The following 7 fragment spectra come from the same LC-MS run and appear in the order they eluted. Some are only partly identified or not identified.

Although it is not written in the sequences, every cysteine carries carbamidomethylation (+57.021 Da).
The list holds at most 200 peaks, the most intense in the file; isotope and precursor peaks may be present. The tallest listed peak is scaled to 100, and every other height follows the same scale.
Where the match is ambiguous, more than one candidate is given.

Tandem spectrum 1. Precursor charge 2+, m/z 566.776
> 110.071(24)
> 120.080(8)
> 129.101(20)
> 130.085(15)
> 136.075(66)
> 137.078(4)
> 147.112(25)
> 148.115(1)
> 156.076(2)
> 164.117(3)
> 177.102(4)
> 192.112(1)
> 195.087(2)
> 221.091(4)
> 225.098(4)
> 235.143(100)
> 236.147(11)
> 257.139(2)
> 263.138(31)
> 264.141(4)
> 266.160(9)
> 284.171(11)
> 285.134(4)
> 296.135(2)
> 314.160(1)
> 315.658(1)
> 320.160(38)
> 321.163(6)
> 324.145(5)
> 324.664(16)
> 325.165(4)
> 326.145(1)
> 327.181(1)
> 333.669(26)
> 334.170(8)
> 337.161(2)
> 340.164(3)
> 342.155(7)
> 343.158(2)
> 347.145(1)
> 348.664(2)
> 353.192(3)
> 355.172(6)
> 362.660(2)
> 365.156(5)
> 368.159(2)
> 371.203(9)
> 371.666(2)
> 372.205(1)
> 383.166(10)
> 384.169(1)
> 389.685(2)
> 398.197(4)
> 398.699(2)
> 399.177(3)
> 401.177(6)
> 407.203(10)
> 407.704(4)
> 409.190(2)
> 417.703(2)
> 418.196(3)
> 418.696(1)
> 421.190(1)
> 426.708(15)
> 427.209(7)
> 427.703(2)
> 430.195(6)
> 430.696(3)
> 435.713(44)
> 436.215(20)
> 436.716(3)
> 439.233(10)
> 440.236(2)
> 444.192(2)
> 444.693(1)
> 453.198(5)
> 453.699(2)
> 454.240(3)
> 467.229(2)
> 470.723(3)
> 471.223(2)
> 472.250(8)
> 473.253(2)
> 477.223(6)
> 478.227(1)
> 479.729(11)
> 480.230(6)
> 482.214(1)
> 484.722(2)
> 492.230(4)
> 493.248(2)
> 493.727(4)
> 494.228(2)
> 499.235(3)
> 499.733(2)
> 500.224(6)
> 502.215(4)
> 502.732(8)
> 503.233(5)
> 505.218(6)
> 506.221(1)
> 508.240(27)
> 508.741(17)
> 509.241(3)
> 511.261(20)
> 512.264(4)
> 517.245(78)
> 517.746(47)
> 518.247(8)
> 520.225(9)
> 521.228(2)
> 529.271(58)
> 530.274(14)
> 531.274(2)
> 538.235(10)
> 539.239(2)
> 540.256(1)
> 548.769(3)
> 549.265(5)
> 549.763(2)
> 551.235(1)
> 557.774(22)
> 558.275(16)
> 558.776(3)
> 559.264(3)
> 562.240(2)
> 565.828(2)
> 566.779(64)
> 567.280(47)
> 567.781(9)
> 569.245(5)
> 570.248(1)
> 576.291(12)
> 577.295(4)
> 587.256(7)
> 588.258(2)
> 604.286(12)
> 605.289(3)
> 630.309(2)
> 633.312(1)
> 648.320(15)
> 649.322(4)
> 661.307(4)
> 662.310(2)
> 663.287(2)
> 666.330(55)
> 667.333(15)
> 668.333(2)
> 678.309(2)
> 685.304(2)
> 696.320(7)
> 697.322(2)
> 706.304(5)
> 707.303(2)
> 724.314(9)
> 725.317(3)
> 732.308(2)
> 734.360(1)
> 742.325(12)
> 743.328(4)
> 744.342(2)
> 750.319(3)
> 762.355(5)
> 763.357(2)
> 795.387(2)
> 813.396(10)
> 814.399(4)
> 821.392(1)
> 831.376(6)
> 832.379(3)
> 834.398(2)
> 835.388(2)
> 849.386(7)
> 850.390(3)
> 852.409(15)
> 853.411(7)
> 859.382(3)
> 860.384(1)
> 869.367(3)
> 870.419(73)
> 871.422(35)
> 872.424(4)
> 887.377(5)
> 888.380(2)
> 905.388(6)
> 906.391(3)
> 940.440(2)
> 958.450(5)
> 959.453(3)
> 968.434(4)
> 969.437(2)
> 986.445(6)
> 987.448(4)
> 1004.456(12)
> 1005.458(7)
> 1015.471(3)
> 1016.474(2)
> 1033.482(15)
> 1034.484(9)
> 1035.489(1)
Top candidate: VYGFHGTSHK, probability 99%
Protein's organism: Flavobacterium johnsoniae
Observed mass: 1131.537 Da
Assigned peaks:
110.071 imm H
120.080 imm F
129.101 y1-H2O
130.085 y1-NH3
136.075 imm Y
137.078 imm Y M+1
147.112 y1
148.115 y1 M+1
195.087 internal HG
221.091 internal YG
225.098 internal SH
235.143 a2
236.147 a2 M+1
257.139 internal FH-CO
263.138 b2
264.141 b2 M+1
266.160 y2-H2O
284.171 y2
285.134 internal FH
296.135 internal HGT
320.160 b3
321.163 b3 M+1
324.664 y6-H2O^2+
325.165 y6-H2O^2+ M+1
326.145 internal TSH
333.669 y6^2+
334.170 y6^2+ M+1
342.155 internal GFH
343.158 internal GFH M+1
353.192 y3-H2O
368.159 internal YGF
371.203 y3
372.205 y3 M+1
383.166 internal HGTS
384.169 internal HGTS M+1
398.197 y7-H2O^2+
398.699 y7-H2O^2+ M+1
399.177 internal GFHG
407.203 y7^2+
407.704 y7^2+ M+1
426.708 y8-H2O^2+
427.209 y8-H2O^2+ M+1
435.713 y8^2+
436.215 y8^2+ M+1
436.716 y8^2+ M+2
439.233 a4
440.236 a4 M+1
454.240 y4-H2O
467.229 b4
472.250 y4
473.253 y4 M+1
484.722 b9-H2O^2+
493.727 b9^2+
494.228 b9^2+ M+1
505.218 internal YGFH
506.221 internal YGFH M+1
508.240 y9-H2O^2+
508.741 y9-H2O^2+ M+1
509.241 y9-H2O^2+ M+2
511.261 y5-H2O
512.264 y5-H2O M+1
517.245 y9^2+
517.746 y9^2+ M+1
518.247 y9^2+ M+2
529.271 y5
530.274 y5 M+1
531.274 y5 M+2
557.774 precursor-H2O^2+
558.275 precursor-H2O^2+ M+1
558.776 precursor-H2O^2+ M+2
566.779 precursor^2+
567.280 precursor^2+ M+1
567.781 precursor^2+ M+2
576.291 a5
577.295 a5 M+1
604.286 b5
605.289 b5 M+1
633.312 a6
648.320 y6-H2O
649.322 y6-H2O M+1
661.307 b6
662.310 b6 M+1
666.330 y6
667.333 y6 M+1
668.333 y6 M+2
734.360 a7
744.342 b7-H2O
762.355 b7
763.357 b7 M+1
795.387 y7-H2O
813.396 y7
814.399 y7 M+1
821.392 a8
831.376 b8-H2O
832.379 b8-H2O M+1
849.386 b8
850.390 b8 M+1
852.409 y8-H2O
853.411 y8-H2O M+1
870.419 y8
871.422 y8 M+1
872.424 y8 M+2
958.450 a9
959.453 a9 M+1
968.434 b9-H2O
969.437 b9-H2O M+1
986.445 b9
987.448 b9 M+1
1015.471 y9-H2O
1016.474 y9-H2O M+1
1033.482 y9
1034.484 y9 M+1
1035.489 y9 M+2

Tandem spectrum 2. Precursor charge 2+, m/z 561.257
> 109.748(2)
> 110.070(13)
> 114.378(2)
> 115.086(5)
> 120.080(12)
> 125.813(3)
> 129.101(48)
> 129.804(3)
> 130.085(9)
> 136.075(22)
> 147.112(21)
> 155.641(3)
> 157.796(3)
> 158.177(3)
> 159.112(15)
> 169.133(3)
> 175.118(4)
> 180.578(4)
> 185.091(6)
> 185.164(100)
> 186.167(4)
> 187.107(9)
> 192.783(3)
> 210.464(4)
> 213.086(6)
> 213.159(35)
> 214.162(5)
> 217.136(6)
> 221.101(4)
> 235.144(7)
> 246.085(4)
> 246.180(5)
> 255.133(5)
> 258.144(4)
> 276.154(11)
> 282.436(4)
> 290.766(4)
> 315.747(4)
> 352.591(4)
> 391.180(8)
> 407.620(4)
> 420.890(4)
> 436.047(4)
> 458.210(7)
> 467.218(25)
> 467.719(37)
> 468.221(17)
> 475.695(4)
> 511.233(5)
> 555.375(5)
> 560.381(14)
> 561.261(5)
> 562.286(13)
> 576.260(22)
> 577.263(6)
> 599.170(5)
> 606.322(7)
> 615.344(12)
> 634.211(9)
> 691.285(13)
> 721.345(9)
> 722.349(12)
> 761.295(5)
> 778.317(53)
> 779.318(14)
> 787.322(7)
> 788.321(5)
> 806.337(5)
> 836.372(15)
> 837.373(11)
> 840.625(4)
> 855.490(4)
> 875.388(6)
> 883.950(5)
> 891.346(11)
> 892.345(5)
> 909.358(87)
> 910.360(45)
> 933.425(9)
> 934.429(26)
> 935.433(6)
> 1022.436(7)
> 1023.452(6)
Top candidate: VIMSDGQDEK, probability 99%
Protein's organism: Flavobacterium johnsoniae
Observed mass: 1120.499 Da
Assigned peaks:
129.101 y1-H2O
130.085 y1-NH3
147.112 y1
185.164 a2
186.167 a2 M+1
213.159 b2
214.162 b2 M+1
258.144 y2-H2O
276.154 y2
391.180 y3
561.261 precursor^2+
576.260 y5
577.263 y5 M+1
691.285 y6
761.295 y7-NH3
778.317 y7
779.318 y7 M+1
891.346 y8-H2O
892.345 y8-H2O M+1
909.358 y8
910.360 y8 M+1
1022.436 y9

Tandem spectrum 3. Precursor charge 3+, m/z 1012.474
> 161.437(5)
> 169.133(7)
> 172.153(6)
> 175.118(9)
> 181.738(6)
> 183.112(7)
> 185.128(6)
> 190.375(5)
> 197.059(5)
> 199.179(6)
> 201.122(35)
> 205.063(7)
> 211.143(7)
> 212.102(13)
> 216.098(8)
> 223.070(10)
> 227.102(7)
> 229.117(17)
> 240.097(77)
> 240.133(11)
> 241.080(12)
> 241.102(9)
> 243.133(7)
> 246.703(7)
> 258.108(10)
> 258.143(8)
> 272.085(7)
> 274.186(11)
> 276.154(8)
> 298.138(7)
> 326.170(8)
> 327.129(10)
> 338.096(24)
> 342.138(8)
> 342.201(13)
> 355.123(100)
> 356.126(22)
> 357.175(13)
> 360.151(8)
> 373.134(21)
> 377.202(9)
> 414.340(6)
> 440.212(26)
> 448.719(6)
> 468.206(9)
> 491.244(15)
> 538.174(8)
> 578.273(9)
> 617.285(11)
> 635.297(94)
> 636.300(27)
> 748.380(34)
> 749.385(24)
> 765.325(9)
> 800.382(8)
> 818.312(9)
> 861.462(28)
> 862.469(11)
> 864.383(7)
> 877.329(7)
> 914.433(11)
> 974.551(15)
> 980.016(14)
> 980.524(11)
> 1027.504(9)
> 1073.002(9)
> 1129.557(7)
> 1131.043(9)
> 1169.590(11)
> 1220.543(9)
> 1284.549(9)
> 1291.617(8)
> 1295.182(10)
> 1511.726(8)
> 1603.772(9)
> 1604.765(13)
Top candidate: EQDIDLIIM(+15.99)GSHGSSGM(+15.99)EELLIGSNTEK, probability 90%
Protein's organism: Flavobacterium johnsoniae
Observed mass: 3034.400 Da
Assigned peaks:
201.122 internal DI-CO
205.063 internal M(+15.99)G
216.098 internal NT
229.117 internal DI
240.097 b2-H2O
241.080 b2-NH3
241.102 b2-H2O M+1
243.133 internal EL
258.108 b2
258.143 y2-H2O
276.154 y2
342.201 internal IDL
355.123 b3-H2O
356.126 b3-H2O M+1
357.175 internal QDI
360.151 internal GSNT
373.134 b3
377.202 y3
468.206 b4-H2O
491.244 y4
578.273 y5
617.285 y6-H2O
635.297 y6
636.300 y6 M+1
748.380 y7
749.385 y7 M+1
861.462 y8
862.469 y8 M+1
974.551 y9
1603.772 y16-CH4SO
1604.765 y16-CH4SO M+1

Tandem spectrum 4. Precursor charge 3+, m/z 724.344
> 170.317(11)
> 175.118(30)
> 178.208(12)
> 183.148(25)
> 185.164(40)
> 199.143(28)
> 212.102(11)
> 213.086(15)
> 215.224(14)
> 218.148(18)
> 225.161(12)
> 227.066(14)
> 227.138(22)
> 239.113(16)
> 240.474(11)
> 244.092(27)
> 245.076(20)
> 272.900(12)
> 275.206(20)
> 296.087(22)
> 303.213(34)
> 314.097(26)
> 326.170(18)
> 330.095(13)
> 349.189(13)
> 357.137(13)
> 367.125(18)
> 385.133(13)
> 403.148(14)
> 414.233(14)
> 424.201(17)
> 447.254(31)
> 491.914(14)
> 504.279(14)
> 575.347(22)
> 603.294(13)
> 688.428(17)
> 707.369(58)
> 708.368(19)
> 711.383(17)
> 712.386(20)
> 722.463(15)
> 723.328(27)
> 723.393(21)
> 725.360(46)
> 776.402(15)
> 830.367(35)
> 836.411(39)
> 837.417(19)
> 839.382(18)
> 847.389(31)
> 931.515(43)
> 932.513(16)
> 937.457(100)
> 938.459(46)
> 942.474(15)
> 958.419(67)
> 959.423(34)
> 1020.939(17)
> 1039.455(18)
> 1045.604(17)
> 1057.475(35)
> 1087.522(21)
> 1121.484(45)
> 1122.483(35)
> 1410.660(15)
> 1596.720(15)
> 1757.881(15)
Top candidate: ITHTFDDQYLTEGENFLK, probability 90%
Protein's organism: Flavobacterium johnsoniae
Observed mass: 2170.010 Da
Assigned peaks:
504.279 y4-NH3
707.369 y6
708.368 y6 M+1
830.367 b7
836.411 y7
837.417 y7 M+1
937.457 y8
938.459 y8 M+1
958.419 b8
959.423 b8 M+1
1121.484 b9
1122.483 b9 M+1

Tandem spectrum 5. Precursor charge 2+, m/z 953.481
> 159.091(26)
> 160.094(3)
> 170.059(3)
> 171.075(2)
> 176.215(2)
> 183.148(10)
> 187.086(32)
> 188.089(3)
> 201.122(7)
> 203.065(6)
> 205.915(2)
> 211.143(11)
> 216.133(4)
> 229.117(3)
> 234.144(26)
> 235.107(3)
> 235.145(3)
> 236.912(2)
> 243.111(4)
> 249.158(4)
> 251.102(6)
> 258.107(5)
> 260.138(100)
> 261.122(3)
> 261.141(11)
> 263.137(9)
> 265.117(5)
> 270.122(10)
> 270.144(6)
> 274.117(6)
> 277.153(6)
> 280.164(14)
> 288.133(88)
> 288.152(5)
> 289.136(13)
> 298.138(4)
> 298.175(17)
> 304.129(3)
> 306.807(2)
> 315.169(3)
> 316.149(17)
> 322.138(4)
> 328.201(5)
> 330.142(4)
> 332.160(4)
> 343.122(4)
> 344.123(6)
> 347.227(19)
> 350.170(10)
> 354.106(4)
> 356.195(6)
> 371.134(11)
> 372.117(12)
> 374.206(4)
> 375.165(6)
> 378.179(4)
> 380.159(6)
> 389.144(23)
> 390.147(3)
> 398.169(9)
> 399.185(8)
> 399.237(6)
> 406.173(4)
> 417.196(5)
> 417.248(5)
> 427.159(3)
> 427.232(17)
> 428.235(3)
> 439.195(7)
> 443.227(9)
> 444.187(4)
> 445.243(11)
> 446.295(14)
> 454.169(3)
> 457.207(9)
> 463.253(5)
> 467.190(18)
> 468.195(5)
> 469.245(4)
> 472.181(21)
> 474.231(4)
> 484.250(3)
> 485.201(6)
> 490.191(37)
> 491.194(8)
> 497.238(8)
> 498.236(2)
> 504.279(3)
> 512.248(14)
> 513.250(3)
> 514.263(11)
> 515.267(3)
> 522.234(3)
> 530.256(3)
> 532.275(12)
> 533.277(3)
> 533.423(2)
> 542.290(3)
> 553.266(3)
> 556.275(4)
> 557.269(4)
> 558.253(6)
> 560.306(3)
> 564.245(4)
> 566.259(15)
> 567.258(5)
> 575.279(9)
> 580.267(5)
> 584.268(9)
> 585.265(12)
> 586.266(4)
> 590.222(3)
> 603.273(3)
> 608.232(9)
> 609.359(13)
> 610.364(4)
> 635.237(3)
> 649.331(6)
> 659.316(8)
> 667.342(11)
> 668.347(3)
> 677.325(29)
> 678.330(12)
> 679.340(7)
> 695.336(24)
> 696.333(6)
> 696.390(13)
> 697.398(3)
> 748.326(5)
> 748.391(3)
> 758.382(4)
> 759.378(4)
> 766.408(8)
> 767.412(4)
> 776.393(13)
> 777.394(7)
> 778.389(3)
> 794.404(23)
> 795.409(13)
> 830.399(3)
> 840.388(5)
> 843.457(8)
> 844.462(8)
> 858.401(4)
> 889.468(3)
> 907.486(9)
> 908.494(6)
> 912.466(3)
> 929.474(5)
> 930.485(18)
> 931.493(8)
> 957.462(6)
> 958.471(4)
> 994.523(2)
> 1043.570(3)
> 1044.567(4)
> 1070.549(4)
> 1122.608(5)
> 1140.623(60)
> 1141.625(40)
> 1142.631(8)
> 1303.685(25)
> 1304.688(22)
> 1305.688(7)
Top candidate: TWSDIYPLSFSYVISK, probability 99%
Protein's organism: Flavobacterium johnsoniae
Observed mass: 1904.947 Da
Assigned peaks:
159.091 imm W
160.094 imm W M+1
183.148 internal PL-CO
201.122 internal LS
203.065 internal SD
211.143 internal PL
216.133 y2-H2O
229.117 internal DI
234.144 y2
235.107 internal SF
235.145 internal YV-CO
249.158 internal IY-CO
251.102 internal SY
260.138 a2
261.122 internal YP
261.141 a2 M+1
263.137 internal YV
270.122 b2-H2O
274.117 internal WS
277.153 internal IY
280.164 internal PLS-H2O
288.133 b2
289.136 b2 M+1
298.138 internal SDI-H2O
298.175 internal PLS
304.129 internal SFS-H2O
316.149 internal SDI
322.138 internal SFS
332.160 internal SYV-H2O
347.227 y3
350.170 internal SYV
371.134 internal WSD-H2O
374.206 internal IYP
375.165 b3
380.159 internal FSY-H2O
389.144 internal WSD
390.147 internal WSD M+1
398.169 internal FSY
445.243 internal PLSF
446.295 y4
463.253 internal SYVI
472.181 b4-H2O
485.201 internal SFSY
490.191 b4
491.194 b4 M+1
497.238 internal FSYV
498.236 internal FSYV M+1
532.275 internal PLSFS
533.277 internal PLSFS M+1
575.279 a5
585.265 b5-H2O
586.266 b5-H2O M+1
603.273 b5
609.359 y5
610.364 y5 M+1
695.336 internal PLSFSY
696.390 y6
697.398 y6 M+1
748.326 b6-H2O
766.408 y13^2+
843.457 y7
844.462 y7 M+1
930.485 y8
931.493 y8 M+1
1043.570 y9
1044.567 y9 M+1
1122.608 y10-H2O
1140.623 y10
1141.625 y10 M+1
1142.631 y10 M+2
1303.685 y11
1304.688 y11 M+1
1305.688 y11 M+2

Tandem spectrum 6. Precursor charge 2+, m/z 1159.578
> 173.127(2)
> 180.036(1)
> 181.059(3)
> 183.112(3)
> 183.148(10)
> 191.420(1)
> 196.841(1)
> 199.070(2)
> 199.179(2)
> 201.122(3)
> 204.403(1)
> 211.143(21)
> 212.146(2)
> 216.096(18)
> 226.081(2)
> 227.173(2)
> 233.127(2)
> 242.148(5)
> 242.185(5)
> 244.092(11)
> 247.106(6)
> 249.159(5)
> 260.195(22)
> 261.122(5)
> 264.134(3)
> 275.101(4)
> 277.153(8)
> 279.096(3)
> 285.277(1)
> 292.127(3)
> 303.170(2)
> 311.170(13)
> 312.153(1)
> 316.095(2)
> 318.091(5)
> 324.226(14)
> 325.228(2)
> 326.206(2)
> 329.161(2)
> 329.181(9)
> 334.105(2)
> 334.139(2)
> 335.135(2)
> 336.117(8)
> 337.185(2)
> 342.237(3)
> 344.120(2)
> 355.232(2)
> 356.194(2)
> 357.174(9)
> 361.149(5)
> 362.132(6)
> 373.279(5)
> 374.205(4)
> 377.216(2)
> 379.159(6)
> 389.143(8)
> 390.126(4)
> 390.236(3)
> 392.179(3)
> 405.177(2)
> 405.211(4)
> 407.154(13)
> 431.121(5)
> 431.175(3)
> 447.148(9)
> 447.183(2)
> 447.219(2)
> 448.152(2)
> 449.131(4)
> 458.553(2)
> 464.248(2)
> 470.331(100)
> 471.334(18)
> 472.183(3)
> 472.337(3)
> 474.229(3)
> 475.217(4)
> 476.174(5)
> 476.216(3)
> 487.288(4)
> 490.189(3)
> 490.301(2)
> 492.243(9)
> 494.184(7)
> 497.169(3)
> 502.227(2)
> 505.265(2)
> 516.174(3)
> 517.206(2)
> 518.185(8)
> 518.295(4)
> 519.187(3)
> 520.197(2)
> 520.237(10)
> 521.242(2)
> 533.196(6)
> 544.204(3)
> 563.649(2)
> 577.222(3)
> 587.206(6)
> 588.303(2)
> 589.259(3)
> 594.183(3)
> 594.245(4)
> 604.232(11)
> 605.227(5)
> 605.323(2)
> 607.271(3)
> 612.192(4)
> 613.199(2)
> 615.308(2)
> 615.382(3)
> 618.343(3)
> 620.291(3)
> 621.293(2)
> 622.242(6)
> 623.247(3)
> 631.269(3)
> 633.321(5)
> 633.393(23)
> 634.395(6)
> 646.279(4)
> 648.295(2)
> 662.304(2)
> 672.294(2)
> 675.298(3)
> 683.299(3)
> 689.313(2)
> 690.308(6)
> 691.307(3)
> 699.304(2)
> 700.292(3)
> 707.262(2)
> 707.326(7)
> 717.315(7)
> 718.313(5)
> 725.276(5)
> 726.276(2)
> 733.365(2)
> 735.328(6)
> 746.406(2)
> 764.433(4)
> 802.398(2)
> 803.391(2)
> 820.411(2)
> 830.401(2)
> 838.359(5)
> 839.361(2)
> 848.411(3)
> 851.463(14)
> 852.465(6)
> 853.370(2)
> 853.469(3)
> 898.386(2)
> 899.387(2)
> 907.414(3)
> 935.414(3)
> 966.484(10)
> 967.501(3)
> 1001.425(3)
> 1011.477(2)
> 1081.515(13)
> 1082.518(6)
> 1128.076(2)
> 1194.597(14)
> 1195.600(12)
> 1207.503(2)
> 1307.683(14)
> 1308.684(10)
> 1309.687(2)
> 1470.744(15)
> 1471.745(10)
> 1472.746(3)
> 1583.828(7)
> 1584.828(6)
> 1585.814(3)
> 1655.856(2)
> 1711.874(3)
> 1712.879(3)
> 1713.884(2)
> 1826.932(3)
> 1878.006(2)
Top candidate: ISQYDGALYLLDDSMYPLLK, probability 99%
Protein's organism: Flavobacterium johnsoniae
Observed mass: 2317.141 Da
Assigned peaks:
173.127 a2
183.112 b2-H2O
183.148 internal PL-CO
199.179 internal LL-CO
201.122 b2
211.143 internal PL
212.146 internal PL M+1
216.096 internal SQ
227.173 internal LL
233.127 internal YP-CO
242.148 internal GAL
242.185 y2-H2O
244.092 internal DGA
249.159 internal LY-CO
260.195 y2
261.122 internal YP
264.134 internal QY-CO
277.153 internal LY
279.096 internal YD
292.127 internal QY
311.170 b3-H2O
312.153 b3-NH3
316.095 internal DSM-H2O
318.091 internal DDS
324.226 internal PLL
325.228 internal PLL M+1
329.181 b3
334.105 internal DSM
336.117 internal YDG
357.174 internal DGAL
361.149 internal SQY-H2O
373.279 y3
374.205 internal YPL
379.159 internal SQY
390.236 internal LYL
405.211 internal GALY
407.154 internal QYD
431.175 internal LDDS
449.131 internal DDSM
464.248 a4
470.331 y4
471.334 y4 M+1
472.337 y4 M+2
474.229 b4-H2O
475.217 b4-NH3
487.288 internal YPLL
492.243 b4
494.184 internal SQYD
497.169 internal DSMY
505.265 internal YLLD
589.259 b5-H2O
607.271 b5
633.393 y5
634.395 y5 M+1
646.279 b6-H2O
717.315 b7-H2O
718.313 b7-H2O M+1
735.328 b7
764.433 y6
820.411 a8
830.401 b8-H2O
848.411 b8
851.463 y7
852.465 y7 M+1
853.469 y7 M+2
966.484 y8
1011.477 b9
1081.515 y9
1082.518 y9 M+1
1194.597 y10
1195.600 y10 M+1
1307.683 y11
1308.684 y11 M+1
1309.687 y11 M+2
1470.744 y12
1471.745 y12 M+1
1472.746 y12 M+2
1583.828 y13
1584.828 y13 M+1
1711.874 y15
1712.879 y15 M+1
1713.884 y15 M+2

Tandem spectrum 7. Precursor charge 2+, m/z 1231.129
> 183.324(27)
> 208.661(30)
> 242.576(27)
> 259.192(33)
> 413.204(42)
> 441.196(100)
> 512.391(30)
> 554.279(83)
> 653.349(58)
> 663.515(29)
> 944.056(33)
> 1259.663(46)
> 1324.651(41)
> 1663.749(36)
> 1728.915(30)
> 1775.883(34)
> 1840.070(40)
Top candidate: (-17.03)-QTDLLVVTGDIGAAYM(+15.99)GLQVLER, probability 60%
Observed mass: 2460.243 Da
Assigned peaks:
413.204 a4
441.196 b4
554.279 b5
653.349 b6

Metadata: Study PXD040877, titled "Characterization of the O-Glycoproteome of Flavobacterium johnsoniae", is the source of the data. Sample from Flavobacterium johnsoniae UW101. Protein digestion was performed with trypsin. Instrument = Orbitrap Fusion Lumos.